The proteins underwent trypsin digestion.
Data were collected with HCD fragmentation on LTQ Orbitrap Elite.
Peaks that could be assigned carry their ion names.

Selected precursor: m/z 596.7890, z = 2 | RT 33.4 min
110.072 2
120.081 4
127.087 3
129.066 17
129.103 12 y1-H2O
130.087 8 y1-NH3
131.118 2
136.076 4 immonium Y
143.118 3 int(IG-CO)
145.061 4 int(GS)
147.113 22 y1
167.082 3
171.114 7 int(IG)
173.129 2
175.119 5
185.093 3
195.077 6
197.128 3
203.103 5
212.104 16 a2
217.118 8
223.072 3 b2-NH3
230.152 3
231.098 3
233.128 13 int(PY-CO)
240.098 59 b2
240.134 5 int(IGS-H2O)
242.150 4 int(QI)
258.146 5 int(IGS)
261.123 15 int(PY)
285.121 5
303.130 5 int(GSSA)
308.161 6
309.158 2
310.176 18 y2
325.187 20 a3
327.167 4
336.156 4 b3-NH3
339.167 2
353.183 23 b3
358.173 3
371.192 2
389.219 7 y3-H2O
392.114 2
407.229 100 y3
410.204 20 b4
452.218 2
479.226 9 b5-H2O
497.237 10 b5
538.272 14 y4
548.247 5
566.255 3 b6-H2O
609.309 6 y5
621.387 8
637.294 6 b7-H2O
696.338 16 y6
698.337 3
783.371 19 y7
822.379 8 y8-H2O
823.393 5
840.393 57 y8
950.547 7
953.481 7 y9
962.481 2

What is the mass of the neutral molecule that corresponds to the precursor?
1191.563 Da, found by subtracting 1.00728 from the m/z and multiplying the difference by 2.

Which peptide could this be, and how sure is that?
(-17.03)-QQIGSSAMPYK
How sure: 99%

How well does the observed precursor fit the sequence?
Since the calculated m/z is 596.7870, the error works out to +3.4 ppm.

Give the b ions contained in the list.
b2, b3, b4 and b5.